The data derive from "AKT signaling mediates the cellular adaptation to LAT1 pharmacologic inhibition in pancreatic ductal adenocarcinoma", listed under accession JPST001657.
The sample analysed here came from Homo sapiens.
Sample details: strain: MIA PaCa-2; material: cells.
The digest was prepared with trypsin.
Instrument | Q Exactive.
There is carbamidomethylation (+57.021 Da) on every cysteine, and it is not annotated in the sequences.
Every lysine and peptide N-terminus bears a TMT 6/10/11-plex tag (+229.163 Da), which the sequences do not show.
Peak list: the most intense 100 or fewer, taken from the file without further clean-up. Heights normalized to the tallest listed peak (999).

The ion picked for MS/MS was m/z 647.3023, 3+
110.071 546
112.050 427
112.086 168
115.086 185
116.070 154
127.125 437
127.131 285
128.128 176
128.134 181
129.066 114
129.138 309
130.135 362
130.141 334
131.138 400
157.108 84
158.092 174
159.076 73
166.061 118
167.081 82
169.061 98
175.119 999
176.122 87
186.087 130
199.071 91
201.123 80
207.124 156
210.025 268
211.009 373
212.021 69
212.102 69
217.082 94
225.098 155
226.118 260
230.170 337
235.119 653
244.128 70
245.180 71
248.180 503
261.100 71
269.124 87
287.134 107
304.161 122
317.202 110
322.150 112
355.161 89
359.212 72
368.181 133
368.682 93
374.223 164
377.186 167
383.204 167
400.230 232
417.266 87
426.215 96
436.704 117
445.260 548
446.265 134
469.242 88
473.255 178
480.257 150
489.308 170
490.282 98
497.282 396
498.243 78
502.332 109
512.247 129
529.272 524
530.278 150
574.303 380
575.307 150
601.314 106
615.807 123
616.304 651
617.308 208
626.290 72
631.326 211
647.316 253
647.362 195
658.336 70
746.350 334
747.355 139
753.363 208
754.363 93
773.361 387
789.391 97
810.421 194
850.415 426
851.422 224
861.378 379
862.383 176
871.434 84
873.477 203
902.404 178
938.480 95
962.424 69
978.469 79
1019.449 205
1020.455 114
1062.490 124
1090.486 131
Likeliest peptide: SGAEGDDTGAPHSPQER
How sure: 0.99
Calculated monoisotopic mass: 1938.8871 Da; Backbone bonds with an ion: 15 of 16; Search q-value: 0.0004; Precursor neutral mass: 1938.885 Da
Fragment matches: 175.12 is y1+, 235.12 is internal-PH, 616.30 is y5+, 445.26 is b3+, 110.07 is imm. H, 529.27 is y4+, 127.13 is reporter ion, 850.42 is y7+, 131.14 is reporter ion, 574.30 is b4+, 861.38 is b7+, 130.14 is reporter ion, 230.17 is whole tag, 130.14 is reporter ion, 746.35 is b6+, 129.14 is reporter ion, 127.13 is reporter ion, 226.12 is internal-PQ, 851.42 is y7+ 13C, 631.33 is b5+, 753.36 is y6+, 617.31 is y5+ 13C, 1019.45 is b9+, 128.13 is reporter ion, 128.13 is reporter ion, 862.38 is b7+ 13C, 158.09 is y1-NH3+, 112.09 is imm. R-NH3, 377.19 is y6++, 374.22 is b2+, 207.12 is internal-PH-CO, 225.10 is internal-HS, 530.28 is y4+ 13C, 575.31 is b4+ 13C, 747.36 is b6+ 13C, 446.27 is b3+ 13C, 368.18 is y6-H2O++, 1090.49 is b10+, 512.25 is y4-NH3+, 1062.49 is y10-NH3+, 304.16 is y2+, 129.07 is internal-GA, 1020.46 is b9+ 13C, 322.15 is internal-PHS, 317.20 is b1+, 287.13 is y2-NH3+, 217.08 is internal-DT, 368.68 is y6-H2O++ 13C, 754.36 is y6+ 13C, 199.07 is internal-DT-H2O, 355.16 is internal-PQE, 417.27 is a3+, 176.12 is y1+ 13C, 157.11 is y1-H2O+, 978.47 is y9+, 159.08 is internal-TG, 962.42 is b8+